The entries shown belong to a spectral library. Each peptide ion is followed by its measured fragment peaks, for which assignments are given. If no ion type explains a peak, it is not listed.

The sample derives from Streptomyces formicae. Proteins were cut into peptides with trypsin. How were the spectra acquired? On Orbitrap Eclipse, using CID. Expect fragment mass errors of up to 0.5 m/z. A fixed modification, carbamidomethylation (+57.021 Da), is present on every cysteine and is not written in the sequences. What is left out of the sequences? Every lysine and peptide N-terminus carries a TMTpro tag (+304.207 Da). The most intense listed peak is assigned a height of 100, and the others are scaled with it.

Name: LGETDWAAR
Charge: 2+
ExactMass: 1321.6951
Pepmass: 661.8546
mass_to_charge: [390.23, 418.28, 503.29, 604.37, 652.81, 705.48, 719.40, 820.47, 821.39, 905.47, 906.42, 1006.49, 1077.57, 1148.61, 1149.65]
ab: [5, 10, 100, 11, 13, 3, 9, 95, 5, 20, 2, 5, 8, 12, 2]
ann: ["a1", "b1", "y4", "b3", "p-H2O++", "b4", "y6", "b5", "b5 M+1", "y8", "y8 M+1", "b6", "b7", "b8", "b8 M+1"]
Assignment confidence: 0.99

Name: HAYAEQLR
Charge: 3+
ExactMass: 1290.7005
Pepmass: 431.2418
mass_to_charge: [136.00, 175.02, 221.63, 257.13, 338.67, 374.15, 390.16, 398.26, 416.26, 417.27, 425.18, 442.29, 443.09, 513.29, 514.28, 545.28, 546.30, 616.33, 617.43, 779.35, 780.42, 850.40]
ab: [14, 4, 50, 29, 53, 20, 13, 4, 21, 7, 41, 49, 9, 35, 4, 32, 5, 100, 17, 34, 7, 9]
ann: ["imm(Y)", "y1", "b1++", "b2++", "b3++", "b4++", "y6++", "y3-H2O", "y3", "y3 M+1", "p-H2O+++", "b1", "b1 M+1", "b2", "b2 M+1", "y4", "y4 M+1", "y5", "y5 M+1", "y6", "y6 M+1", "y7"]
Assignment confidence: 0.99

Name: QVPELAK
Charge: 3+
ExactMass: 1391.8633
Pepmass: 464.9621
mass_to_charge: [318.22, 379.67, 405.30, 422.26, 431.30, 436.27, 451.30, 452.16, 471.72, 522.30, 523.23, 532.33, 533.34, 635.40, 636.49, 747.40, 758.48, 759.40, 764.44, 871.51]
ab: [16, 21, 3, 18, 32, 100, 83, 10, 16, 60, 9, 44, 6, 6, 1, 2, 42, 10, 2, 3]
ann: ["y3++", "b4++", "a1", "y5-H2O++", "y5++", "b5++", "y1", "y1 M+1", "b6++", "y2", "y2 M+1", "b2", "b2 M+1", "y3", "y3 M+1", "y4-NH3", "b4", "b4 M+1", "y4", "b5"]
Assignment confidence: 0.99